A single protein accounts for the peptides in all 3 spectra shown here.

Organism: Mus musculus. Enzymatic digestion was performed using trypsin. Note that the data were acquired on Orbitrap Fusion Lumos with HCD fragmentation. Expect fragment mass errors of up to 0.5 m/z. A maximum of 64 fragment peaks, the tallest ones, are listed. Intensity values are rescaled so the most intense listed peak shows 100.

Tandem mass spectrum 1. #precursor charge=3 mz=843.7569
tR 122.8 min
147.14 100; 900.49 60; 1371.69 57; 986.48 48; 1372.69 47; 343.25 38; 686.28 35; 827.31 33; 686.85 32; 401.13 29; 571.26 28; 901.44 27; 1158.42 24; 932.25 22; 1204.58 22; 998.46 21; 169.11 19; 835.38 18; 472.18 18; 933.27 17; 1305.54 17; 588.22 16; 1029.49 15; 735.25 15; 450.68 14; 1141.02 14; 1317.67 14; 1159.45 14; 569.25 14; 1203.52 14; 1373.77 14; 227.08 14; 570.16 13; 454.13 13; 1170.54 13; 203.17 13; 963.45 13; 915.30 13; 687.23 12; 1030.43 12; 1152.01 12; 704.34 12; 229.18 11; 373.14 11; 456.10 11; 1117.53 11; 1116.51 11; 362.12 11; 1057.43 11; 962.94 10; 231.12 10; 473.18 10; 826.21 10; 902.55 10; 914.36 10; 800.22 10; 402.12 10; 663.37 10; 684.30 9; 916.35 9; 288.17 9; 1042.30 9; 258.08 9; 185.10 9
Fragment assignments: y1 +K at 147.14; y3 +PV at 343.25; y6 +TFI at 704.34; y8 +PV at 900.49; y8++ at 450.68; y10 +SE at 1116.51; y11 +S at 1203.52; y13 +PA at 1371.69; y13++ at 686.28; b2 +TE at 231.12; b3 +G at 288.17; b4 +I at 401.13; b5 +A at 472.18; b6 +V at 571.26; b9 +C(+57.02)SN at 932.25; b11 +PE at 1158.42; y22-H2O++ at 1141.02; b5-H2O at 454.13; b8-H2O at 800.22; b9-H2O at 914.36; b9-NH3 at 915.30; a4 at 373.14; b4 isotope at 402.12; y8 isotope at 901.44; b9-NH3 isotope at 916.35; b11 isotope at 1159.45; y13 isotope at 1372.69
Top candidate: TEGIAVC(+57.02)SNPEPASSEPVTFIPVK (99%)

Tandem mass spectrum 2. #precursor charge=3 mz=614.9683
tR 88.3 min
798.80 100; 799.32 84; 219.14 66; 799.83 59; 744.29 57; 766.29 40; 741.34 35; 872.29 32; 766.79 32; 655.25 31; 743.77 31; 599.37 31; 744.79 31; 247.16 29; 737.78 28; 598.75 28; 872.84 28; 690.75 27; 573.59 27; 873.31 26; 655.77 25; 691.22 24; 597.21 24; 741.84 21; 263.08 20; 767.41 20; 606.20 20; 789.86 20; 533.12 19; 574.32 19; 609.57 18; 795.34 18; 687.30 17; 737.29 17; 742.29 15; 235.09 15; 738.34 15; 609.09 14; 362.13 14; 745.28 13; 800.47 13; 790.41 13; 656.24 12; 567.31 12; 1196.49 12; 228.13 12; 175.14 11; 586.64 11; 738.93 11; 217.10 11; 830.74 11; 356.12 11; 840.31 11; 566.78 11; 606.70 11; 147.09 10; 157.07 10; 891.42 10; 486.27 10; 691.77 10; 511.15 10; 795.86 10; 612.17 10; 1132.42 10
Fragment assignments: y1 +R at 175.14; y8 at 891.42; y11 +SM(+15.99)A at 1196.49; y11++ at 598.75; y12++ +L at 655.25; y13++ +A at 690.75; y14++ +T at 741.34; y15++ +D at 798.80; y15+++ at 533.12; y16++ +F at 872.29; b2 +VF at 247.16; b3 +D at 362.13; y1-H2O at 157.07; a2 at 219.14; precursor-H2O+++ at 609.09
Top candidate: VFDTALSM(+15.99)AGSSELKDR (99%)

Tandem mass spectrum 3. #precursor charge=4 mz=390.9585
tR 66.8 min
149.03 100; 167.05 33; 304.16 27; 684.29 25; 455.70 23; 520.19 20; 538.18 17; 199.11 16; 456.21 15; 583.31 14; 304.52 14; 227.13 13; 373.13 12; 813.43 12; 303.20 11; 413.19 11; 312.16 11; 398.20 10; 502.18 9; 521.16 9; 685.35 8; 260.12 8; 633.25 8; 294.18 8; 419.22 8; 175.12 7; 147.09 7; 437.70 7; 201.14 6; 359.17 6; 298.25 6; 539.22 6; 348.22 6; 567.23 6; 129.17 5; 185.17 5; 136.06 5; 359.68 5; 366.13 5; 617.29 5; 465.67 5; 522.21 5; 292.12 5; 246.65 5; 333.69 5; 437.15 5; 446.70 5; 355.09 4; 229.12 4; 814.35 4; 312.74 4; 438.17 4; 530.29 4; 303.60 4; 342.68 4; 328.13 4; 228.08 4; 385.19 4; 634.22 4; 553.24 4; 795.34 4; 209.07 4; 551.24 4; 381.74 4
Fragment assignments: y1 +R at 175.12; y2 +H at 312.16; y3 +T at 413.19; y5 +GL at 583.31; y6 +T at 684.29; y7 +E at 813.43; y8++ +P at 455.70; y8+++ at 304.16; b2 +EV at 229.12; b3 +H at 366.13; b4 +A at 437.15; b5 +T at 538.18; y2-H2O at 294.18; y7-H2O++ at 398.20; b4-H2O at 419.22; b5-H2O at 520.19; a2 at 201.14; b5-H2O isotope at 521.16; b5 isotope at 539.22; y6 isotope at 685.35; y7 isotope at 814.35
Top candidate: EVHATIPETGLTHR (99%)

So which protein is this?
Nuclear exosome regulator NRDE2 (Nrde2, Q80XC6).

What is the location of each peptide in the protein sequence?
TEGIAVCSNPEPASSEPVTFIPVK (242-265), VFDTALSMAGSSELKDR (810-826), EVHATIPETGLTHR (1066-1079).

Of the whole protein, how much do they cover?
55 of 1172 residues covered (5%).